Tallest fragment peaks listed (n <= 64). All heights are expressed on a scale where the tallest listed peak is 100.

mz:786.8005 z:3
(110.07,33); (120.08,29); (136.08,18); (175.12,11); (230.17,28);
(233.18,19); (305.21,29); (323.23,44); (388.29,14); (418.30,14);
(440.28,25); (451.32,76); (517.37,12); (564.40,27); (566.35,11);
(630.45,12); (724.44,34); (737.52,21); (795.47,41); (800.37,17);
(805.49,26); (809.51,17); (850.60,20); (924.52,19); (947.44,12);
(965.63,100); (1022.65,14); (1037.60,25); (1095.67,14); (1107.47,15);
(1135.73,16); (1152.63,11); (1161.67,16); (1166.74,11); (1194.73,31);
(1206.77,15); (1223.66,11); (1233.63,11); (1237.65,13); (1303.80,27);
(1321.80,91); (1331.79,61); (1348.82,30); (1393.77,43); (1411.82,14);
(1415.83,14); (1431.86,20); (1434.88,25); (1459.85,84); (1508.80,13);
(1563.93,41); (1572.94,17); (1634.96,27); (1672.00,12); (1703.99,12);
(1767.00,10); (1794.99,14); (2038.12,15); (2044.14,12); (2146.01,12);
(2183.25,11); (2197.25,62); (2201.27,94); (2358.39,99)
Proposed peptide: (+304.21)-K(+304.21)LN(+0.98)GLADLEAC(+57.02)IK(+304.21) [0.99]
Modifications: a TMTpro tag on the N-terminus, a TMTpro tag on K1, deamidation on N3, carbamidomethylation on C11 and a TMTpro tag on K13; Molecular formula: C86[13C]21H183N19[15N]6O30S; Mass error: -0.6 ppm; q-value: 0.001; Protein: Prolyl endopeptidase-like (Prepl, Q5HZA6); Position in protein: 527-539; Species: Rattus norvegicus
What each peak is:
(110.07,33) ?; (120.08,29) ?; (136.08,18) ?; (175.12,11) ?; (230.17,28) ?;
(233.18,19) ?; (305.21,29) cleaved tag; (323.23,44) ?; (388.29,14) ?; (418.30,14) ?;
(440.28,25) ?; (451.32,76) y1+; (517.37,12) ?; (564.40,27) y2+; (566.35,11) ?;
(630.45,12) ?; (724.44,34) y3+; (737.52,21) b1+; (795.47,41) y4+; (800.37,17) ?;
(805.49,26) ?; (809.51,17) ?; (850.60,20) b2+; (924.52,19) y5+; (947.44,12) ?;
(965.63,100) b3+; (1022.65,14) b4+; (1037.60,25) y6+; (1095.67,14) ?; (1107.47,15) ?;
(1135.73,16) b5+; (1152.63,11) y7+; (1161.67,16) ?; (1166.74,11) ?; (1194.73,31) ?;
(1206.77,15) b6+; (1223.66,11) y8+; (1233.63,11) ?; (1237.65,13) ?; (1303.80,27) ?;
(1321.80,91) b7+; (1331.79,61) ?; (1348.82,30) ?; (1393.77,43) y10+; (1411.82,14) ?;
(1415.83,14) ?; (1431.86,20) ?; (1434.88,25) b8+; (1459.85,84) ?; (1508.80,13) y11+;
(1563.93,41) b9+; (1572.94,17) ?; (1634.96,27) b10+; (1672.00,12) ?; (1703.99,12) ?;
(1767.00,10) a11+; (1794.99,14) b11+; (2038.12,15) ?; (2044.14,12) ?; (2146.01,12) ?;
(2183.25,11) ?; (2197.25,62) ?; (2201.27,94) ?; (2358.39,99) prec+

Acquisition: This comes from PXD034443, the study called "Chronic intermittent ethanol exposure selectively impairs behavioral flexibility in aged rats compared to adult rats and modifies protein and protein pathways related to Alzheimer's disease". Origin (species): Rattus norvegicus. The sample: material: hippocampus; time: aged (70 weeks old at start); tmt mix: ethanol gavage and water gavage rats; fraction: 6. Peptides were produced with trypsin as the protease. Mass spectrometer: Q Exactive HF.